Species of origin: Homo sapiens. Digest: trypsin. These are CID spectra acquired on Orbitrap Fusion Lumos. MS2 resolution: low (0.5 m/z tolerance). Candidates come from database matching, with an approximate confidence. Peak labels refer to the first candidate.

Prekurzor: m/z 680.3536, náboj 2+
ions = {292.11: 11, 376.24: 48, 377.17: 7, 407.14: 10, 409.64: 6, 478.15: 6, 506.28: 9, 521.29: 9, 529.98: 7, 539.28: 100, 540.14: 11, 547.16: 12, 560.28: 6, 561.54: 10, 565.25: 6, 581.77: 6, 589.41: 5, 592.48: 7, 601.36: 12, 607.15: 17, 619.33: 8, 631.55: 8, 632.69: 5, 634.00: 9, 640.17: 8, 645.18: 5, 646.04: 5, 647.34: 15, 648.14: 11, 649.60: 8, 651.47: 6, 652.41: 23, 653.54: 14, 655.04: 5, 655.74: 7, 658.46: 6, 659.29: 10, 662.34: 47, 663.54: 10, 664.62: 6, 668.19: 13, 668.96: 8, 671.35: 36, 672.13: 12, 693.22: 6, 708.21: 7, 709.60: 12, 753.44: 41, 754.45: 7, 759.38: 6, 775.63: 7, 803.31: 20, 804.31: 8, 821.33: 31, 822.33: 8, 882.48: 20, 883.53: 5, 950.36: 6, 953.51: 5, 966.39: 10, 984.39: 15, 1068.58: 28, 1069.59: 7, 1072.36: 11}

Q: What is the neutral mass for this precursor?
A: A neutral mass of 1358.693 Da follows from (m/z − 1.00728) × 2.

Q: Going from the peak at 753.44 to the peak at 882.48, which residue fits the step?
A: The observed gap, 129.04, agrees with the residue mass of glutamate (E), 129.04.

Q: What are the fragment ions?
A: 376.24 y1 +K[TMT6plex], 539.28 y2 +Y, 652.41 y3 +L, 753.44 y4 +T, 882.48 y5 +E, 953.51 y6 +A, 1068.58 y7 +D, 292.11 b2 +YQ, 407.14 b3 +D, 478.15 b4 +A, 607.15 b5 +E, 708.21 b6 +T, 821.33 b7 +L, 984.39 b8 +Y, 521.29 y2-H2O, 803.31 b7-H2O, 966.39 b8-H2O, 671.35 prec-H2O^2, 540.14 y2+i, 754.45 y4+i, 822.33 b7+i, 883.53 y5+i, 1069.59 y7+i

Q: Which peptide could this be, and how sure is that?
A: {"YQDAETLYK[TMT6plex]": "high"}

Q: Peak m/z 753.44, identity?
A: The peak at m/z 753.44 is the ion y4, which here means the last 4 residues (TLYK), charge 1+.

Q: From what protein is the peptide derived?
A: Kinesin light chain 2 (KLC2, Q9H0B6), residues 382 to 390.

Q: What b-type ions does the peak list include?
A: b2, b3, b4, b5, b6, b7 and b8.

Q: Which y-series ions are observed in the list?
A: y1, y2, y3, y4, y5, y6 and y7.